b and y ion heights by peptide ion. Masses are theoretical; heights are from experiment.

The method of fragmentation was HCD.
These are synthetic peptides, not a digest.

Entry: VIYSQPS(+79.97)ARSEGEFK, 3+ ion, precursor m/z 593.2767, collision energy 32
147.11 400 y1+
213.16 999 b2+
294.18 779 y2+
376.22 90 b3+
462.23 140 y8++
463.26 70 b4+
480.25 180 y4+
594.26 200 y10++
609.29 490 y5+
696.32 90 y6+
701.80 270 y12++
783.34 879 y13++
839.88 90 y14++
852.42 90 y7+
923.46 160 y8+
1187.51 140 y10+

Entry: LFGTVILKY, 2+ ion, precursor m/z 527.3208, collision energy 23
182.08 100 y1+
261.16 410 b2+
310.18 140 y2+
318.18 50 b3+
419.23 40 b4+
423.26 70 y3+
436.78 60 b8++
470.78 50 y8++
536.34 110 y4+
631.38 70 b6+
635.41 100 y5+
736.46 50 y6+
744.47 90 b7+
793.48 999 y7+
872.56 70 b8+
940.55 210 y8+

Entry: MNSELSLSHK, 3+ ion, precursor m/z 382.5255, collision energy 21
147.11 60 y1+
186.11 10 y3++
242.65 50 y4++
246.09 140 b2+
284.17 70 y2+
286.16 110 y5++
333.12 30 b3+
342.71 80 y6++
371.20 280 y3+
407.23 50 y7++
450.74 539 y8++
462.17 150 b4+
484.29 240 y4+
507.76 999 y9++
571.32 480 y5+
575.25 50 b5+
662.28 20 b6+
684.40 260 y6+
813.45 120 y7+
900.48 30 y8+

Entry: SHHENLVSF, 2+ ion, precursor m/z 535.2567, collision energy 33
166.09 999 y1+
225.10 80 b2+
253.12 769 y2+
303.12 240 b5++
352.19 20 y3+
359.67 290 b6++
362.16 120 b3+
409.20 70 b7++
452.72 40 b8++
491.20 110 b4+
605.24 460 b5+
718.33 779 b6+
817.40 210 b7+
904.43 40 b8+

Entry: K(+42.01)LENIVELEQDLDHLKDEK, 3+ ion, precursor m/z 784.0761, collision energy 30
147.11 140 y1+
276.16 420 y2+
284.20 689 b2+
370.22 20 b6++
385.21 60 y6++
391.18 240 y3+
413.24 320 b3+
434.74 10 b7++
442.73 10 y7++
499.27 70 y8++
519.28 210 y4+
527.28 220 b4+
620.81 50 y10++
632.36 130 y5+
640.37 280 b5+
677.35 10 b11++
685.33 100 y11++
739.43 60 b6+
741.88 180 y12++
769.42 320 y6+
806.40 260 y13++
855.93 769 y14++
868.48 80 b7+
884.45 150 y7+
912.47 240 y15++
916.48 20 b15++
969.49 370 y16++
997.53 150 y8+
1034.02 999 y17++
1038.04 70 b17++
1090.56 300 y18++
1112.56 160 y9+
1240.62 100 y10+
1369.66 140 y11+
1482.74 110 y12+
1611.79 80 y13+
1710.85 40 y14+

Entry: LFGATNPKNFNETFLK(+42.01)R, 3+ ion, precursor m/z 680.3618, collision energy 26
175.12 30 y1+
261.16 100 b2+
318.18 60 b3+
345.22 20 y2+
458.31 50 y3+
605.38 70 y4+
667.33 10 b12++
706.42 100 y5+
718.39 170 y11++
775.41 70 y12++
825.93 140 y13++
835.47 60 y6+
861.45 50 y14++
889.96 999 y15++
949.51 40 y7+
963.50 210 y16++
1210.62 40 y9+
1435.77 10 y11+

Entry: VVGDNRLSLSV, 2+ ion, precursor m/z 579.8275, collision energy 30
118.09 60 y1+
199.14 300 b2+
205.12 290 y2+
256.17 20 b3+
318.20 20 y3+
421.23 20 b8++
521.29 30 b10++
530.29 30 y10++
641.34 30 b6+
754.42 30 b7+
788.46 130 y7+
841.45 100 b8+
903.49 40 y8+
954.54 190 b9+
960.51 999 y9+
1041.57 50 b10+
1059.58 110 y10+

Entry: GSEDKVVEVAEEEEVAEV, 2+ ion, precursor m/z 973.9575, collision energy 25
247.13 180 y2+
318.17 246 y3+
389.13 65 b4+
417.23 164 y4+
472.24 33 b9++
517.23 82 b5+
546.28 49 y5+
572.28 131 b11++
616.29 279 b6+
636.80 197 b12++
675.32 49 y6+
701.32 426 b13++
715.36 606 b7+
765.84 999 b14++
804.36 49 y7+
815.38 311 b15++
837.41 65 y15++
844.40 426 b8+
850.90 262 b16++
915.42 410 b17++
933.40 65 y8+
943.47 999 b9+
1004.44 131 y9+
1014.51 442 b10+
1103.51 49 y10+
1143.55 295 b11+
1232.55 33 y11+
1272.60 197 b12+
1401.64 131 b13+
1530.68 295 b14+
1629.75 164 b15+
1700.79 131 b16+

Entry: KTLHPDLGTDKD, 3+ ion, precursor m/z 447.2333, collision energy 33
134.04 296 y1+
240.65 111 b4++
262.14 592 y2+
343.23 74 b3+
346.69 444 b6++
377.17 222 y3+
403.23 185 b7++
430.70 999 y8++
431.74 74 b8++
478.21 148 y4+
480.29 962 b4+
482.27 37 b9++
499.23 444 y9++
535.24 592 y5+
539.78 111 b10++
555.77 74 y10++
606.30 407 y11++
648.32 481 y6+
692.37 111 b6+
763.35 333 y7+
860.40 629 y8+
997.46 37 y9+

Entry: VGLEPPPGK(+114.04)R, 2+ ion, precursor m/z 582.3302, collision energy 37
157.10 50 b2+
175.12 40 y1+
270.18 120 b3+
334.70 430 y5++
383.22 310 y6++
399.22 30 b4+
474.28 30 y3+
571.33 380 y4+
668.38 400 y5+
765.44 999 y6+
894.48 50 y7+
1064.58 20 y9+

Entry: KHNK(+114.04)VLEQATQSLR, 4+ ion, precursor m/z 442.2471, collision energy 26
175.12 110 y1+
188.12 10 y3++
252.15 30 y4++
266.16 60 b2+
288.20 80 y2+
302.67 90 y5++
311.67 90 b4++
338.19 10 y6++
361.21 110 b5++
364.54 80 b8+++
375.24 619 y3+
380.20 40 b3+
388.22 20 b9+++
417.75 110 b6++
421.90 90 b10+++
482.27 290 b7++
503.29 999 y4+
523.29 20 y9++
546.30 519 b8++
572.82 80 y10++
581.82 400 b9++
604.34 470 y5+
622.34 40 b4+
632.34 70 b10++
675.38 100 y6+
721.41 70 b5+
834.49 70 b6+
963.54 40 b7+

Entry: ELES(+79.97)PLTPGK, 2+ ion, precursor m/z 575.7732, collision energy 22
147.11 40 y1+
204.13 30 y2+
243.13 90 b2+
301.19 999 y3+
372.18 30 b3+
402.23 240 y4+
454.71 100 y8++
511.25 40 y9++
515.32 10 y5+
539.17 20 b4+
612.37 140 y6+
749.31 20 b6+
779.37 110 y7+
850.36 50 b7+
908.41 140 y8+

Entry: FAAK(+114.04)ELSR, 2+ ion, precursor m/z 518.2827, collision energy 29
175.12 250 y1+
219.11 380 b2+
262.15 180 y2+
290.15 200 b3+
373.71 130 y5++
375.24 130 y3+
409.23 500 y6++
444.75 390 y7++
504.28 490 y4+
532.29 70 b4+
661.33 40 b5+
746.42 390 y5+
774.41 50 b6+
817.45 999 y6+
861.45 30 b7+
888.49 310 y7+